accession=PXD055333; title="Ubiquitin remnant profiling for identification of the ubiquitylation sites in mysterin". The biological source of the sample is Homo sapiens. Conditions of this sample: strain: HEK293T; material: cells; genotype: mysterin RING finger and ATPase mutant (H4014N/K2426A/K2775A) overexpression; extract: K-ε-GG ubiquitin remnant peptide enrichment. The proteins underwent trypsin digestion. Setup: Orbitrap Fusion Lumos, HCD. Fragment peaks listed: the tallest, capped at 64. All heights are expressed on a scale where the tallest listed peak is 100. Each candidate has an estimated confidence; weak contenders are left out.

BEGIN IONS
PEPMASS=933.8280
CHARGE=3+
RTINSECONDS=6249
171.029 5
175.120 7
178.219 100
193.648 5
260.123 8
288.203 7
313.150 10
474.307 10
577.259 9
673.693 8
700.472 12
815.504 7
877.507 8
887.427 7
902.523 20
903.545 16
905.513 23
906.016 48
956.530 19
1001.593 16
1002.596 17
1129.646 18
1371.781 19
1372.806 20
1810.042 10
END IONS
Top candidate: TGTAYTFFTPNNIK[GG]QVSDLISVLR [good, 90%]
Modifications: a diglycine remnant of ubiquitin on K14 | Chemical formula: C126H199N33O39 | Error: +0.7 ppm | Share of listed intensity explained: 56% | Cleavages seen: 11 of 23 | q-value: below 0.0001 | Organism: Homo sapiens | Order taken from the database: T1-T3, A4-T9, P10-I13, S21-V22
Explained peaks: 175.120: y1; 260.123: b3; 288.203: y2; 313.150: b4-H2O; 474.307: y4; 577.259: b6-H2O; 700.472: y6; 815.504: y7; 902.523: y8; 905.513: y15²⁺; 906.016: y15²⁺+i; 1001.593: y9; 1002.596: y9+i; 1129.646: y10; 1371.781: y11; 1810.042: y15